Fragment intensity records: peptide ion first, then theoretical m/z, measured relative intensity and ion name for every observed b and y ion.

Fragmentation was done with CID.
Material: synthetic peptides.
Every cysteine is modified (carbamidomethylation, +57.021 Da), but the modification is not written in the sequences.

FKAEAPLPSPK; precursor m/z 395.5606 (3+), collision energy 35
122.586, 1 = y2(2+)
138.589, 1 = b2(2+)
147.113, 1 = y1
166.102, 1 = y3(2+)
174.108, 1 = b3(2+)
214.629, 20 = y4(2+)
238.629, 1 = b4(2+)
244.166, 1 = y2
271.171, 1 = y5(2+)
274.147, 11 = b5(2+)
276.171, 1 = b2
319.697, 42 = y6(2+)
322.674, 60 = b6(2+)
331.198, 2 = y3
347.208, 1 = b3
355.216, 1 = y7(2+)
379.216, 77 = b7(2+)
428.250, 100 = y4
455.256, 1 = y9(2+)
471.258, 1 = b9(2+)
476.250, 2 = b4
519.303, 1 = y10(2+)
519.785, 1 = b10(2+)
541.334, 4 = y5
547.287, 18 = b5
638.387, 7 = y6
644.340, 8 = b6
709.424, 1 = y7
757.424, 8 = b7

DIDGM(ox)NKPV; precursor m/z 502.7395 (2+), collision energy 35
215.139, 35 = y2
229.118, 24 = b2
229.142, 24 = y4(2+)
331.171, 1 = y6(2+)
343.234, 4 = y3
344.145, 9 = b3
388.684, 11 = y7(2+)
395.674, 2 = b7(2+)
401.167, 1 = b4
444.200, 14 = b8(2+)
445.226, 4 = y8(2+)
457.277, 6 = y4
548.202, 5 = b5
604.312, 2 = y5
661.334, 20 = y6
662.245, 11 = b6
776.361, 100 = y7
790.340, 48 = b7
887.393, 1 = b8
889.445, 1 = y8

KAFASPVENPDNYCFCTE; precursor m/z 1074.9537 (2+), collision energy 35
347.208, 2 = b3
409.139, 11 = y3
418.245, 4 = b4
505.277, 16 = b5
521.272, 1 = b10(2+)
556.207, 8 = y4
578.785, 1 = b11(2+)
602.330, 2 = b6
701.398, 20 = b7
716.238, 14 = y5
717.338, 7 = b13(2+)
797.354, 9 = b14(2+)
830.441, 52 = b8
870.888, 8 = b15(2+)
879.301, 17 = y6
944.484, 88 = b9
950.903, 22 = b16(2+)
993.344, 34 = y7
1001.427, 64 = b17(2+)
1041.536, 6 = b10
1108.371, 1 = y8
1156.563, 18 = b11
1205.424, 100 = y9
1270.606, 15 = b12
1319.467, 46 = y10
1433.670, 32 = b13
1448.509, 22 = y11
1547.578, 2 = y12
1593.700, 21 = b14
1644.630, 27 = y13
1731.662, 11 = y14
1740.769, 26 = b15
1802.700, 6 = y15
1949.768, 2 = y16

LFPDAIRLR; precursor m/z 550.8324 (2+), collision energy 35
175.119, 3 = y1
261.160, 3 = b2
279.198, 1 = y4(2+)
288.203, 3 = y2
314.716, 47 = y5(2+)
358.213, 1 = b3
372.230, 1 = y6(2+)
407.235, 1 = b7(2+)
420.756, 100 = y7(2+)
444.304, 3 = y3
473.239, 1 = b4
494.290, 13 = y8(2+)
544.277, 3 = b5
557.388, 1 = y4
628.425, 5 = y5
657.361, 1 = b6
743.452, 2 = y6
813.462, 4 = b7
840.505, 13 = y7
926.546, 6 = b8
987.573, 1 = y8

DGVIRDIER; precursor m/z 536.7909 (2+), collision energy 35
173.056, 1 = b2
175.119, 4 = y1
271.158, 1 = b5(2+)
272.124, 1 = b3
304.162, 1 = y2
344.690, 1 = y5(2+)
385.208, 1 = b4
385.214, 1 = b7(2+)
417.246, 12 = y3
450.767, 1 = y7(2+)
479.277, 100 = y8(2+)
532.273, 1 = y4
541.309, 2 = b5
656.336, 11 = b6
688.374, 1 = y5
769.420, 1 = b7
801.458, 1 = y6
898.463, 8 = b8
900.526, 1 = y7